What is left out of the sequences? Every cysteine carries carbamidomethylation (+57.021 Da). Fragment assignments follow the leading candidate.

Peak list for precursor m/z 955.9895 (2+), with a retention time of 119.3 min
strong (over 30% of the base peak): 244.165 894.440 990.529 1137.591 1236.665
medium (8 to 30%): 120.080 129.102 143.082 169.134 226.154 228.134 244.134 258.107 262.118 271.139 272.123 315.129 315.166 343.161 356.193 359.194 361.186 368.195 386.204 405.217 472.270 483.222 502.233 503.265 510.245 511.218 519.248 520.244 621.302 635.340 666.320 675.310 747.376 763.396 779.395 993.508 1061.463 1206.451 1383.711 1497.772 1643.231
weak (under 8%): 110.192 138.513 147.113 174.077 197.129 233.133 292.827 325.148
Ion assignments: 147.113 (y1 +K), 244.165 (y2 +P), 359.194 (y3 +D), 472.270 (y4 +I), 635.340 (y5 +Y), 763.396 (y6 +Q), 990.529 (y9 +GGI), 1137.591 (y10 +F), 1236.665 (y11 +V), 1383.711 (y12 +F), 1497.772 (y13 +N), 143.082 (b2 +AA), 258.107 (b3 +D), 315.129 (b4 +G), 675.310 (b7 +VNF), 129.102 (y1-H2O), 226.154 (y2-H2O), 511.218 (b6-NH3), 228.134 (int. GGI), 262.118 (int. NF), 271.139 (int. GVN), 272.123 (int. DGV), 343.161 (int. ADGV), 356.193 (int. GGIQ), 361.186 (int. VNF), 120.080 (F immonium)
Candidate sequences:
#1 AADGVNFVFGGIQYIDPK (prob. 99%)
Modified residues: none; Bond coverage: 14 of 17; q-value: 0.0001; Measured neutral mass: 1909.964 Da; Residues whose order the peaks leave open: G10-I12

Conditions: The sample comes from Staphylococcus aureus. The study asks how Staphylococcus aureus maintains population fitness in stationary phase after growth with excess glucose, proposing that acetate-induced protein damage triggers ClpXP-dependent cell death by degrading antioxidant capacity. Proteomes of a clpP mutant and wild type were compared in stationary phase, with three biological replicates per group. For digestion, trypsin was used. Tandem mass spectra were obtained on Orbitrap Fusion Lumos.